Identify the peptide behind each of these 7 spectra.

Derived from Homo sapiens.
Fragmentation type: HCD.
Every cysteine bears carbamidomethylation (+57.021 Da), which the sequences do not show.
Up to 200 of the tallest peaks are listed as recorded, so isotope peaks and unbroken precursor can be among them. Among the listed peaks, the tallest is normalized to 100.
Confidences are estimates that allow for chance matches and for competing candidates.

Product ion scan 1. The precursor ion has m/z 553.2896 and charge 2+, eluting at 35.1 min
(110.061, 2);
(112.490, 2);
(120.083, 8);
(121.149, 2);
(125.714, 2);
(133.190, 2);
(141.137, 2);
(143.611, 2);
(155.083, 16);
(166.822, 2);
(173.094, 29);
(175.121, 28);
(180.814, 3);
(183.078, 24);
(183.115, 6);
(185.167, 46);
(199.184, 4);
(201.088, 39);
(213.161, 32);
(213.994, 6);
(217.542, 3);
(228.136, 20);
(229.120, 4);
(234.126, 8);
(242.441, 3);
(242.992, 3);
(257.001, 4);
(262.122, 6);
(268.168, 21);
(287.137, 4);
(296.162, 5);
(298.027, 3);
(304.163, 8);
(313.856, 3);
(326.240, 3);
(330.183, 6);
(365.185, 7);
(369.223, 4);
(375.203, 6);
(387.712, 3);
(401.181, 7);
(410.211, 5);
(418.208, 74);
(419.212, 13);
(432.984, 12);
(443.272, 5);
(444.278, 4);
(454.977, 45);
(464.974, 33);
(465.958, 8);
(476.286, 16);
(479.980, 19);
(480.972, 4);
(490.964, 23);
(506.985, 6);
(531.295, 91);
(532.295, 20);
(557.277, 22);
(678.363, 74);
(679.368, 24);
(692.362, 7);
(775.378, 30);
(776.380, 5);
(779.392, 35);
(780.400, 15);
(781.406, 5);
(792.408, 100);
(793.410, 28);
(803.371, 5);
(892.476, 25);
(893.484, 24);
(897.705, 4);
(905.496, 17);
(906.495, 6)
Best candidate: EAINFINER (high, 99%)
Mods: none | Organism: Homo sapiens | Measured neutral mass: 1104.565 Da | Residues the ladder does not order: E1-A2
Assignments:
| m/z | ion |
|---|---|
| 120.083 | imm(F) |
| 173.094 | a2 |
| 175.121 | y1 |
| 183.078 | b2-H2O |
| 201.088 | b2 |
| 228.136 | int(IN) |
| 234.126 | int(NF-CO) |
| 262.122 | int(NF) |
| 287.137 | y2-NH3 |
| 296.162 | b3-H2O |
| 304.163 | y2 |
| 375.203 | int(INF) |
| 401.181 | y3-NH3 |
| 410.211 | b4-H2O |
| 418.208 | y3 |
| 419.212 | y3+i |
| 531.295 | y4 |
| 532.295 | y4+i |
| 557.277 | b5-H2O |
| 678.363 | y5 |
| 679.368 | y5+i |
| 775.378 | y6-NH3 |
| 776.380 | y6-NH3+i |
| 792.408 | y6 |
| 793.410 | y6+i |
| 905.496 | y7 |
| 906.495 | y7+i |
Further peaks fit a co-eluting peptide: VLISTDLTSR [z=2] - b2 213.161, y4 476.286, y6 692.362, y7 779.392, y8 892.476

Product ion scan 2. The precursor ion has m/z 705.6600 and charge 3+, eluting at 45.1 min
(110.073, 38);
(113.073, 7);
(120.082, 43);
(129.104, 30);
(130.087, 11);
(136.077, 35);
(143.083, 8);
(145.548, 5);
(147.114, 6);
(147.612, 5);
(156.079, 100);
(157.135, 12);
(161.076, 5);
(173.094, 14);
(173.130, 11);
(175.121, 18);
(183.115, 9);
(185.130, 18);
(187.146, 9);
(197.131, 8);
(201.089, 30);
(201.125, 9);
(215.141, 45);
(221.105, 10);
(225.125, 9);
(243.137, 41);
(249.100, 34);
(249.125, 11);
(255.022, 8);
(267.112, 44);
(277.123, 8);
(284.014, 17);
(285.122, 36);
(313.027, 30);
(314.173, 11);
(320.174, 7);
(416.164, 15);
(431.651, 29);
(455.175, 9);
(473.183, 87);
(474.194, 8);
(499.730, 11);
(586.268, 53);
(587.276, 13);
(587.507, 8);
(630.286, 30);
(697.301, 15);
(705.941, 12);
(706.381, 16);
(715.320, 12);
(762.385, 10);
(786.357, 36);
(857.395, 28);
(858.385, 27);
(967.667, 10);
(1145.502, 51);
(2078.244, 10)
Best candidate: LEASDGGLDSAELAAELGMEH (high, 99%)
Mods: none | Organism: Homo sapiens | Measured neutral mass: 2113.958 Da | Residues the ladder does not order: L1-E2, S4-G7, L8-D9, S10-E12
Assignments:
| m/z | ion |
|---|---|
| 110.073 | imm(H) |
| 143.083 | int(AA) |
| 156.079 | y1 |
| 157.135 | int(LA-CO) |
| 173.094 | int(EA-CO) |
| 185.130 | int(LA) |
| 201.089 | int(EA) |
| 215.141 | a2 |
| 225.125 | b2-H2O |
| 243.137 | b2 |
| 267.112 | y2-H2O |
| 285.122 | y2 |
| 314.173 | b3 |
| 416.164 | y3 |
| 455.175 | y4-H2O |
| 473.183 | y4 |
| 586.268 | y5 |
| 587.276 | y5+i |
| 630.286 | b7 |
| 697.301 | y6-H2O |
| 715.320 | y6 |
| 786.357 | y7 |
| 857.395 | y8 |
| 858.385 | b9 |
| 1145.502 | b12 |

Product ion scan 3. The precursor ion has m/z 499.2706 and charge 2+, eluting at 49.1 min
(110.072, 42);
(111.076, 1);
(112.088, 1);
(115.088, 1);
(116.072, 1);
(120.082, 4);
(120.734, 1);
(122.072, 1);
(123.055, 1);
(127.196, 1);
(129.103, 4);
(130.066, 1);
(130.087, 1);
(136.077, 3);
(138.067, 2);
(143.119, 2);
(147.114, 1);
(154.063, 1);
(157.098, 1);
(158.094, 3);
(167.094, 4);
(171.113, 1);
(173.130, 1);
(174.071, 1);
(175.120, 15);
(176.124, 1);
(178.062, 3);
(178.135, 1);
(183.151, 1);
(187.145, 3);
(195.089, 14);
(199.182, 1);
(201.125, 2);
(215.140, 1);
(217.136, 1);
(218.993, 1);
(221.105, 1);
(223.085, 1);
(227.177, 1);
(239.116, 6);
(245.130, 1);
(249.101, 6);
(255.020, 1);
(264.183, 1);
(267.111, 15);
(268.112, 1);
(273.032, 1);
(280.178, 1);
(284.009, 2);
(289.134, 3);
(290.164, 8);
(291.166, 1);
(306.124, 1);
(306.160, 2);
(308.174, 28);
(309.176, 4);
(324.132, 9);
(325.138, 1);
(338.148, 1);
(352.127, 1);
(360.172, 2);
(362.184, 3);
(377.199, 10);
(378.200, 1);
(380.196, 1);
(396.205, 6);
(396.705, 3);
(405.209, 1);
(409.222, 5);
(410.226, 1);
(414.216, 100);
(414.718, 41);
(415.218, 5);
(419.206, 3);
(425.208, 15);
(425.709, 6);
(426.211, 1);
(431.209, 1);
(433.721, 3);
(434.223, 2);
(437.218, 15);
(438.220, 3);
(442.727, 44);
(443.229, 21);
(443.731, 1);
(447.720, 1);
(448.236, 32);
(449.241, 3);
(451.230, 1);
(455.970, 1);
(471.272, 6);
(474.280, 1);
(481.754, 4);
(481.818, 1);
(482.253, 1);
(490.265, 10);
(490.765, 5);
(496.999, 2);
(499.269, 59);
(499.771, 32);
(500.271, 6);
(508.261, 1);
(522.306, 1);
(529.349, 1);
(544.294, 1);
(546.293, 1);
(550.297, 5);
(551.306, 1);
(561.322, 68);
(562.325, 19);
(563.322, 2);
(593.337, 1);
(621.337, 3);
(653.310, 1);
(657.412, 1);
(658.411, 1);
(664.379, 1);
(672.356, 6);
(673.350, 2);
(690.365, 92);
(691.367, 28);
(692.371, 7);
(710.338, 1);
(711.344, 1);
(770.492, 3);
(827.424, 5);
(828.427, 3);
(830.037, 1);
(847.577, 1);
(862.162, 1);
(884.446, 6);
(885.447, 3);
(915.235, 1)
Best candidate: LGHELAAMR (high, 99%)
Mods: none | Organism: Homo sapiens | Measured neutral mass: 996.527 Da | Residues the ladder does not order: none
Assignments:
| m/z | ion |
|---|---|
| 110.072 | imm(H) |
| 111.076 | imm(H)+i |
| 112.088 | imm(R-NH3) |
| 143.119 | a2 |
| 158.094 | y1-NH3 |
| 167.094 | int(GH-CO) |
| 171.113 | b2 |
| 175.120 | y1 |
| 176.124 | y1+i |
| 195.089 | int(GH) |
| 239.116 | int(HE-CO) |
| 249.101 | int(HE-H2O) |
| 267.111 | int(HE) |
| 268.112 | int(HE)+i |
| 280.178 | a3 |
| 289.134 | y2-NH3 |
| 290.164 | b3-H2O |
| 291.166 | b3-H2O+i |
| 306.124 | int(GHE-H2O) |
| 306.160 | y2 |
| 308.174 | b3 |
| 309.176 | b3+i |
| 324.132 | int(GHE) |
| 325.138 | int(GHE)+i |
| 360.172 | y3-NH3 |
| 362.184 | int(HEL-H2O) |
| 377.199 | y3 |
| 378.200 | y3+i |
| 380.196 | int(HEL) |
| 405.209 | y7-H2O²⁺ |
| 409.222 | a4 |
| 410.226 | a4+i |
| 414.216 | y7²⁺ |
| 414.718 | y7²⁺+i |
| 415.218 | y7²⁺+2i |
| 419.206 | b4-H2O |
| 431.209 | y4-NH3 |
| 433.721 | y8-H2O²⁺ |
| 434.223 | y8-H2O²⁺+i |
| 437.218 | b4 |
| 438.220 | b4+i |
| 442.727 | y8²⁺ |
| 443.229 | y8²⁺+i |
| 443.731 | y8²⁺+2i |
| 448.236 | y4 |
| 449.241 | y4+i |
| 451.230 | int(HELA) |
| 490.265 | p-H2O²⁺ |
| 490.765 | p-H2O²⁺+i |
| 499.269 | p²⁺ |
| 499.771 | p²⁺+i |
| 500.271 | p²⁺+2i |
| 522.306 | a5 |
| 544.294 | y5-NH3 |
| 550.297 | b5 |
| 561.322 | y5 |
| 562.325 | y5+i |
| 621.337 | b6 |
| 672.356 | y6-H2O |
| 690.365 | y6 |
| 691.367 | y6+i |
| 692.371 | y6+2i |
| 827.424 | y7 |
| 828.427 | y7+i |
| 884.446 | y8 |
| 885.447 | y8+i |

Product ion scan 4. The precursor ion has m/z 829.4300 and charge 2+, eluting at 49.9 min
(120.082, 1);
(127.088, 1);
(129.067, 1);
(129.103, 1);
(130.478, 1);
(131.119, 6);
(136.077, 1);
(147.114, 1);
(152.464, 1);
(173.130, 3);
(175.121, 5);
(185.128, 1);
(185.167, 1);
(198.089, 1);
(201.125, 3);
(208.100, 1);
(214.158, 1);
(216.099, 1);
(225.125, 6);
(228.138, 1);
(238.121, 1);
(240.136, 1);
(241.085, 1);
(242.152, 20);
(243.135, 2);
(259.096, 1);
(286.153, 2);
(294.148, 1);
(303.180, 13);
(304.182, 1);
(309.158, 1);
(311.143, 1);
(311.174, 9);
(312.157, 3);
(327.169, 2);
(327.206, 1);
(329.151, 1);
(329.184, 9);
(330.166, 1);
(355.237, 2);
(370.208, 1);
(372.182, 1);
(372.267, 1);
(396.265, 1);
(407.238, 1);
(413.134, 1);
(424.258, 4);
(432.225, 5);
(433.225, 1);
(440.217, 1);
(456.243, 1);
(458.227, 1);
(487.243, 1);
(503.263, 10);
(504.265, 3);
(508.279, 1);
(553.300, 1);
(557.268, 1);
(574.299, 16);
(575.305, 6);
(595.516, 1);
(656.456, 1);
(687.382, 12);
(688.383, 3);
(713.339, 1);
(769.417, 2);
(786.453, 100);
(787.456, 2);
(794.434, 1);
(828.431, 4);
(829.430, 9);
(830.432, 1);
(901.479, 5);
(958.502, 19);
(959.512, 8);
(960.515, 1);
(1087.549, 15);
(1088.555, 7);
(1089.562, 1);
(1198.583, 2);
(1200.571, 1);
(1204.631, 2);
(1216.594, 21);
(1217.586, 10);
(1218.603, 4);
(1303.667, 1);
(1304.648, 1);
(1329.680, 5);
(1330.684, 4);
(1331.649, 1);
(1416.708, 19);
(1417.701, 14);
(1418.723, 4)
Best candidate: LQSIEEGDVLAAEQR (high, 99%)
Mods: none | Organism: Homo sapiens | Measured neutral mass: 1656.845 Da | Residues the ladder does not order: L1-Q2
Assignments:
| m/z | ion |
|---|---|
| 173.130 | int(SI-CO) |
| 175.121 | y1 |
| 185.128 | int(LA) |
| 198.089 | int(QS-H2O) |
| 201.125 | int(SI) |
| 214.158 | a2 |
| 216.099 | int(QS) |
| 225.125 | b2-NH3 |
| 241.085 | int(EE-H2O) |
| 242.152 | b2 |
| 243.135 | int(IE) |
| 259.096 | int(EE) |
| 286.153 | y2-NH3 |
| 303.180 | y2 |
| 304.182 | y2+i |
| 311.174 | b3-H2O |
| 312.157 | b3-NH3 |
| 329.151 | int(AEQ) |
| 329.184 | b3 |
| 330.166 | int(SIE) |
| 355.237 | int(VLAA) |
| 372.182 | int(IEE) |
| 424.258 | b4-H2O |
| 432.225 | y3 |
| 433.225 | y3+i |
| 458.227 | int(QSIE) |
| 503.263 | y4 |
| 504.265 | y4+i |
| 553.300 | b5-H2O |
| 557.268 | y5-NH3 |
| 574.299 | y5 |
| 575.305 | y5+i |
| 687.382 | y6 |
| 688.383 | y6+i |
| 786.453 | y7 |
| 787.456 | y7+i |
| 829.430 | p²⁺ |
| 901.479 | y8 |
| 958.502 | y9 |
| 959.512 | y9+i |
| 960.515 | y9+2i |
| 1087.549 | y10 |
| 1088.555 | y10+i |
| 1089.562 | y10+2i |
| 1198.583 | y11-H2O |
| 1216.594 | y11 |
| 1329.680 | y12 |
| 1330.684 | y12+i |
| 1416.708 | y13 |
| 1417.701 | y13+i |

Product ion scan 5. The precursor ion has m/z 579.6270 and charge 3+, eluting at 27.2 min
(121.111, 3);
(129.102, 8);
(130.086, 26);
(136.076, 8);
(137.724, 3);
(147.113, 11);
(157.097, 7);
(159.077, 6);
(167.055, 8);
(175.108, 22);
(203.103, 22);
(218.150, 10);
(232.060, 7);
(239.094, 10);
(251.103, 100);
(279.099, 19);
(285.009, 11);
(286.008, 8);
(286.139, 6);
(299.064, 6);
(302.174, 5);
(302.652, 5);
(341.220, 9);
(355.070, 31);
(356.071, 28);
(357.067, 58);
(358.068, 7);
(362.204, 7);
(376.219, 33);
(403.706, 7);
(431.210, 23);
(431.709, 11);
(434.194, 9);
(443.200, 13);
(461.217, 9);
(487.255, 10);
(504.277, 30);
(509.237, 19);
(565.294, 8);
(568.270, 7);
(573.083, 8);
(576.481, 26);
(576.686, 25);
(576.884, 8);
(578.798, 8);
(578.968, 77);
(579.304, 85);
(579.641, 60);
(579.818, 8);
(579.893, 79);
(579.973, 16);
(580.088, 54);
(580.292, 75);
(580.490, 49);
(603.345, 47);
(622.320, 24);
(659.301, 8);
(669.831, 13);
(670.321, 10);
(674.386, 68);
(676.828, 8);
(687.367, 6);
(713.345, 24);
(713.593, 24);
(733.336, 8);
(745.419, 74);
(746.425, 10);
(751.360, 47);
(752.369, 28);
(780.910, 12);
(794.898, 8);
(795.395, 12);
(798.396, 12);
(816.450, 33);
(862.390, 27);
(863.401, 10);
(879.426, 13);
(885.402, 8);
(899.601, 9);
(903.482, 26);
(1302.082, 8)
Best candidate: TTTTAQETSAAAVQGTAK (high, 99%)
Mods: none | Organism: Homo sapiens | Measured neutral mass: 1735.859 Da | Residues the ladder does not order: T3-E7, G15-T16
Assignments:
| m/z | ion |
|---|---|
| 129.102 | y1-H2O |
| 130.086 | y1-NH3 |
| 147.113 | y1 |
| 175.108 | a2 |
| 203.103 | b2 |
| 218.150 | y2 |
| 286.139 | b3-H2O |
| 302.174 | y6²⁺ |
| 376.219 | y4 |
| 487.255 | y5-NH3 |
| 504.277 | y5 |
| 603.345 | y6 |
| 622.320 | y13-H2O²⁺ |
| 674.386 | y7 |
| 733.336 | b7 |
| 745.419 | y8 |
| 746.425 | y8+i |
| 816.450 | y9 |
| 903.482 | y10 |

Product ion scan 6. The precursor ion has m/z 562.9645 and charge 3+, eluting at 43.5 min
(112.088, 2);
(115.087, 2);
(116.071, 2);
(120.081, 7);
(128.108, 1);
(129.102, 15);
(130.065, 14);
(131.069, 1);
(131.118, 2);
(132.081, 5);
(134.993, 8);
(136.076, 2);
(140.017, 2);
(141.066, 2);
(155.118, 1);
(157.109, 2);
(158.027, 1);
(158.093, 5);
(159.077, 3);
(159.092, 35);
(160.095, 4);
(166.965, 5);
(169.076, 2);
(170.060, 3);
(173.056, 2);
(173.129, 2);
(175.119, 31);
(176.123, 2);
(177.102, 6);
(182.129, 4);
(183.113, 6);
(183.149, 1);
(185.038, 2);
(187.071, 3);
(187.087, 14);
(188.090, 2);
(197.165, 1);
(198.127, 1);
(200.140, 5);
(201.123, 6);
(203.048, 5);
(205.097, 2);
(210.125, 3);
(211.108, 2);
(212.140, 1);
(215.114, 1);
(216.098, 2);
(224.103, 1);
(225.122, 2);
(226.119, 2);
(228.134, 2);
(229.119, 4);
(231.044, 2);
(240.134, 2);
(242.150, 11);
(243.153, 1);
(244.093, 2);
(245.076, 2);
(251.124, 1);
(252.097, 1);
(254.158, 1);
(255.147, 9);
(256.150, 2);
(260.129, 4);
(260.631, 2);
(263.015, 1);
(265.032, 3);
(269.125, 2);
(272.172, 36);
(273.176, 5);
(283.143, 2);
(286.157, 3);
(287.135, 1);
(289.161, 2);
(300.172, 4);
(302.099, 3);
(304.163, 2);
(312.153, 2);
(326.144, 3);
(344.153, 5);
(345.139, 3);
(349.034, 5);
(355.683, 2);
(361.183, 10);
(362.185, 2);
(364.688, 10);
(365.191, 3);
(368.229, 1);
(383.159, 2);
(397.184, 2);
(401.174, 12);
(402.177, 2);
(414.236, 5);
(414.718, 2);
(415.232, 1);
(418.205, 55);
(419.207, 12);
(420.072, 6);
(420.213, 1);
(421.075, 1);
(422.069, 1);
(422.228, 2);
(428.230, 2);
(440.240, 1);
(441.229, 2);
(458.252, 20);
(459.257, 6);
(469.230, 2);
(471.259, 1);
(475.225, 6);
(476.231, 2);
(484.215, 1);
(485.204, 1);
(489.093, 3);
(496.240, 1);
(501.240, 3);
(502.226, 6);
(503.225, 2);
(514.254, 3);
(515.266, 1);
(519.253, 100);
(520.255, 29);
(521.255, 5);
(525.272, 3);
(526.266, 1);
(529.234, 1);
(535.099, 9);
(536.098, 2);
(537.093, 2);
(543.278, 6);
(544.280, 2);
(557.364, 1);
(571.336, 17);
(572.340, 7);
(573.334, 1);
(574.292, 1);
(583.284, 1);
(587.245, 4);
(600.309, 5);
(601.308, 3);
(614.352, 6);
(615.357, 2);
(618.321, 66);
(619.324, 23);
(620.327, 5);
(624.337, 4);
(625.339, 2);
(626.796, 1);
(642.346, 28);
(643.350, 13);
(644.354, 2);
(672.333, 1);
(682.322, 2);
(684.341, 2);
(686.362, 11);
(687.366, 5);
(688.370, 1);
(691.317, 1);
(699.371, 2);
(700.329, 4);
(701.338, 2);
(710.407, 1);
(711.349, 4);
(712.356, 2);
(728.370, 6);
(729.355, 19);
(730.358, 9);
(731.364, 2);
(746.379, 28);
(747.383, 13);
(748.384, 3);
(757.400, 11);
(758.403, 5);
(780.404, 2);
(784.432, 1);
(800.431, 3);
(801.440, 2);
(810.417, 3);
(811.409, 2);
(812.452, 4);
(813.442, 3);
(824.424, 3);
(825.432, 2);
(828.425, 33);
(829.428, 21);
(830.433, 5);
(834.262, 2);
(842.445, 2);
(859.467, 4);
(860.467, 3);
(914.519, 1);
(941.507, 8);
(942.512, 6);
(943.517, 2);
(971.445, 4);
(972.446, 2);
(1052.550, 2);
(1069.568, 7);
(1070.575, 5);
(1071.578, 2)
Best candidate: KLGDEVWLQVTGGER (high, 99%)
Mods: none | Organism: Homo sapiens | Measured neutral mass: 1685.872 Da | Residues the ladder does not order: K1-D4
Assignments:
| m/z | ion |
|---|---|
| 112.088 | imm(R-NH3) |
| 141.066 | int(TG-H2O) |
| 157.109 | y1-H2O |
| 158.093 | y1-NH3 |
| 159.077 | int(TG) |
| 159.092 | imm(W) |
| 160.095 | imm(W)+i |
| 173.056 | int(GD) |
| 173.129 | int(VT-CO) |
| 175.119 | y1 |
| 176.123 | y1+i |
| 183.113 | int(VT-H2O) |
| 187.071 | int(GE) |
| 200.140 | int(QV-CO) |
| 201.123 | int(VT) |
| 211.108 | int(EV-H2O) |
| 216.098 | int(TGG) |
| 228.134 | int(QV) |
| 229.119 | int(EV) |
| 242.150 | int(LQ) |
| 243.153 | int(LQ)+i |
| 244.093 | int(GGE) |
| 245.076 | int(DE) |
| 251.124 | y5-H2O²⁺ |
| 260.129 | y5²⁺ |
| 260.631 | y5²⁺+i |
| 286.157 | int(VW) |
| 287.135 | y2-NH3 |
| 300.172 | int(WL) |
| 302.099 | int(GDE) |
| 304.163 | y2 |
| 344.153 | y3-NH3 |
| 345.139 | int(TGGE) |
| 361.183 | y3 |
| 362.185 | y3+i |
| 364.688 | y7-H2O²⁺ |
| 365.191 | y7-H2O²⁺+i |
| 401.174 | y4-NH3 |
| 402.177 | y4-NH3+i |
| 414.236 | b4 |
| 414.718 | b7²⁺ |
| 418.205 | y4 |
| 419.207 | y4+i |
| 420.213 | y4+2i |
| 428.230 | int(WLQ) |
| 471.259 | b8²⁺ |
| 501.240 | y5-H2O |
| 502.226 | y5-NH3 |
| 503.225 | y5-NH3+i |
| 519.253 | y5 |
| 520.255 | y5+i |
| 521.255 | y5+2i |
| 525.272 | b5-H2O |
| 543.278 | b5 |
| 544.280 | b5+i |
| 600.309 | y6-H2O |
| 601.308 | y6-H2O+i |
| 614.352 | a6 |
| 615.357 | a6+i |
| 618.321 | y6 |
| 619.324 | y6+i |
| 620.327 | y6+2i |
| 624.337 | b6-H2O |
| 625.339 | b6-H2O+i |
| 642.346 | b6 |
| 643.350 | b6+i |
| 644.354 | b6+2i |
| 728.370 | y7-H2O |
| 729.355 | y7-NH3 |
| 730.358 | y7-NH3+i |
| 731.364 | y7-NH3+2i |
| 746.379 | y7 |
| 747.383 | y7+i |
| 748.384 | y7+2i |
| 800.431 | a7 |
| 801.440 | a7+i |
| 810.417 | b7-H2O |
| 828.425 | b7 |
| 829.428 | b7+i |
| 830.433 | b7+2i |
| 842.445 | y8-NH3 |
| 859.467 | y8 |
| 860.467 | y8+i |
| 941.507 | b8 |
| 942.512 | b8+i |
| 943.517 | b8+2i |
| 1052.550 | b9-NH3 |
| 1069.568 | b9 |
| 1070.575 | b9+i |
| 1071.578 | b9+2i |

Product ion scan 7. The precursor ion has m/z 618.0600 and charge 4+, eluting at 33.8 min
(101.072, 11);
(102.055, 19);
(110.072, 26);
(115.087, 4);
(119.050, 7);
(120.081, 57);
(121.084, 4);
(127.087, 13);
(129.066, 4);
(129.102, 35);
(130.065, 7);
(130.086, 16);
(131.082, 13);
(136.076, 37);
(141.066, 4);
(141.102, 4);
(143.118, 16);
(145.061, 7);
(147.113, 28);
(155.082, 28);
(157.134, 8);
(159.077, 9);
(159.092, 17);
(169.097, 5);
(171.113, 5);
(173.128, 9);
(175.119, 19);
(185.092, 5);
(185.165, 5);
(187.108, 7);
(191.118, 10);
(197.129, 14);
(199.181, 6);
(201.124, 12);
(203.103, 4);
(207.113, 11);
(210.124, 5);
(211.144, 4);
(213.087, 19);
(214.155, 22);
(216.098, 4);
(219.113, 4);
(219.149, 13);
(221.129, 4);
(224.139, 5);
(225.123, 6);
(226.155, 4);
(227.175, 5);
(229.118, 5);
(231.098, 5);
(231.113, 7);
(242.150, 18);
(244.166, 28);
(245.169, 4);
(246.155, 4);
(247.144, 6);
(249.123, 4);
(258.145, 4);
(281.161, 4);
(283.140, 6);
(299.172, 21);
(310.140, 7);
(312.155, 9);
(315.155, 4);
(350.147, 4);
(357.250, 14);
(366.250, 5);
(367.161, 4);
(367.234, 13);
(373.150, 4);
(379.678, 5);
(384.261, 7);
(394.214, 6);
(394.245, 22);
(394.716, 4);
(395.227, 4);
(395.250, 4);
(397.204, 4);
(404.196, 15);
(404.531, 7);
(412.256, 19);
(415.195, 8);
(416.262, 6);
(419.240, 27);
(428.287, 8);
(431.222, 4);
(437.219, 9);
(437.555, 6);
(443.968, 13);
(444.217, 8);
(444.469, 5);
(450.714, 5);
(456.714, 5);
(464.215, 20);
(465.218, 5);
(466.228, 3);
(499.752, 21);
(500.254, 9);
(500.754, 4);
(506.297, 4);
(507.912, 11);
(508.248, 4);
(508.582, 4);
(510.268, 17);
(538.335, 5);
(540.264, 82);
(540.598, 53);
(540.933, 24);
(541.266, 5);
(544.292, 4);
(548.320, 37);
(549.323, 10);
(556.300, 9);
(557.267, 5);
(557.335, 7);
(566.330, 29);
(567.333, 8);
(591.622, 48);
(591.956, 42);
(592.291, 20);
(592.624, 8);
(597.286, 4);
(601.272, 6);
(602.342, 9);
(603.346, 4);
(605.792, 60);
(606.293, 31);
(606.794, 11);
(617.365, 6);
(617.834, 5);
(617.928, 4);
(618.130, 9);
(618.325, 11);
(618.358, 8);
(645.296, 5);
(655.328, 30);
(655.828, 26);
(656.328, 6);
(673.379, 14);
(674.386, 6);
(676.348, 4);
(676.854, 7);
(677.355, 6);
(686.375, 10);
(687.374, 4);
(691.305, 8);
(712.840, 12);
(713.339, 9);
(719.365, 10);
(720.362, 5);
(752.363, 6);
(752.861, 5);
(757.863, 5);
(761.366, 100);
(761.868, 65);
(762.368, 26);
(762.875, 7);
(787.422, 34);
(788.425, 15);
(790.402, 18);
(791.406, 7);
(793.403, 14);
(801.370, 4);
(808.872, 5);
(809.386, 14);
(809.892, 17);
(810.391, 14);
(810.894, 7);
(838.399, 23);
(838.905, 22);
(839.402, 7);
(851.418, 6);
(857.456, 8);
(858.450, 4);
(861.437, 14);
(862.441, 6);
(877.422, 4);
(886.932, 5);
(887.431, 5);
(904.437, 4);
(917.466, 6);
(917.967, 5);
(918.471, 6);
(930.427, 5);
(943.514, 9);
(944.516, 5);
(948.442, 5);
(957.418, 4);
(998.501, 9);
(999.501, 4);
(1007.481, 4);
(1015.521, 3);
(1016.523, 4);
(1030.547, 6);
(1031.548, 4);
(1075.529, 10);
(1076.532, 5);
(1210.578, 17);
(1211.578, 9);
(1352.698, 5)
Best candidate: [+42.0106]-SRQLGLPGPPDVPDHAAYHPFR (fairly high, 90%)
Mods: acetylation on the N-terminus | Organism: Homo sapiens | Measured neutral mass: 2468.211 Da | Residues the ladder does not order: S1-L6, P20-F21
Assignments:
| m/z | ion |
|---|---|
| 101.072 | imm(Q) |
| 102.055 | a1 |
| 110.072 | imm(H) |
| 120.081 | imm(F) |
| 121.084 | imm(F)+i |
| 127.087 | int(PG-CO) |
| 136.076 | imm(Y) |
| 143.118 | int(LG-CO) |
| 155.082 | int(PG) |
| 171.113 | int(LG) |
| 175.119 | y1 |
| 185.092 | int(PD-CO) |
| 197.129 | int(VP) |
| 210.124 | y3²⁺ |
| 211.144 | int(LP) |
| 213.087 | int(PD) |
| 214.155 | int(QL-CO) |
| 242.150 | int(QL) |
| 299.172 | int(QLG) |
| 310.140 | int(PPD) |
| 312.155 | int(PDV) |
| 350.147 | int(PDH) |
| 367.161 | int(GPPD) |
| 404.196 | y10³⁺ |
| 404.531 | y10³⁺+i |
| 412.256 | int(QLGL) |
| 419.240 | y3 |
| 431.222 | y7²⁺ |
| 437.219 | y11³⁺ |
| 437.555 | y11³⁺+i |
| 464.215 | int(PGPPD) |
| 465.218 | int(PGPPD)+i |
| 499.752 | y8²⁺ |
| 500.254 | y8²⁺+i |
| 500.754 | y8²⁺+2i |
| 507.912 | y13³⁺ |
| 508.248 | y13³⁺+i |
| 508.582 | y13³⁺+2i |
| 510.268 | b4-NH3 |
| 540.264 | y14³⁺ |
| 540.598 | y14³⁺+i |
| 540.933 | y14³⁺+2i |
| 541.266 | y14³⁺+3i |
| 556.300 | y4 |
| 557.267 | y9²⁺ |
| 591.622 | y16³⁺ |
| 591.956 | y16³⁺+i |
| 592.291 | y16³⁺+2i |
| 592.624 | y16³⁺+3i |
| 605.792 | y10²⁺ |
| 606.293 | y10²⁺+i |
| 606.794 | y10²⁺+2i |
| 655.328 | y11²⁺ |
| 655.828 | y11²⁺+i |
| 656.328 | y11²⁺+2i |
| 712.840 | y12²⁺ |
| 713.339 | y12²⁺+i |
| 719.365 | y5 |
| 720.362 | y5+i |
| 752.363 | y13-H2O²⁺ |
| 752.861 | y13-H2O²⁺+i |
| 761.366 | y13²⁺ |
| 761.868 | y13²⁺+i |
| 762.368 | y13²⁺+2i |
| 762.875 | y13²⁺+3i |
| 790.402 | y6 |
| 791.406 | y6+i |
| 809.892 | y14²⁺ |
| 810.391 | y14²⁺+i |
| 810.894 | y14²⁺+2i |
| 838.399 | y15²⁺ |
| 838.905 | y15²⁺+i |
| 839.402 | y15²⁺+2i |
| 861.437 | y7 |
| 862.441 | y7+i |
| 886.932 | y16²⁺ |
| 887.431 | y16²⁺+i |
| 998.501 | y8 |
| 999.501 | y8+i |
| 1210.578 | y10 |
| 1211.578 | y10+i |